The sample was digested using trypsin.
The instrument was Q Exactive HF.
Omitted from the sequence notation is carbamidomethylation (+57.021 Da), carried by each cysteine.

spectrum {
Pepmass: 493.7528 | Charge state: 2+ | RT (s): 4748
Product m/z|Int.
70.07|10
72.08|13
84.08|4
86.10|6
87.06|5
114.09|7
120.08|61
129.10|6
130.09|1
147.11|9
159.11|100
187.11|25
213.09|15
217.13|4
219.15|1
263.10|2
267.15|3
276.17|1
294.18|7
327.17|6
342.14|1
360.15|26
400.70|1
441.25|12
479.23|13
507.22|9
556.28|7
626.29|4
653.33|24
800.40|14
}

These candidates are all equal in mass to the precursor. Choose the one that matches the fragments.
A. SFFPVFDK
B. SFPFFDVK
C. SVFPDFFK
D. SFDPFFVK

The answer is C.

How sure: 99%
Assignments: immonium P (70.07), immonium V (72.08), immonium K-NH3 (84.08), immonium F (120.08), y_1-H2O (129.10), y_1-NH3 (130.09), y_1 (147.11), a_2 (159.11), b_2 (187.11), internal-PD (213.09), internal-DF (263.10), y_2-H2O (276.17), y_2 (294.18), y_5++ (327.17), internal-FPD (360.15), y_6++ (400.70), y_3 (441.25), internal-FPDF (507.22), y_4 (556.28), y_5 (653.33), y_6 (800.40)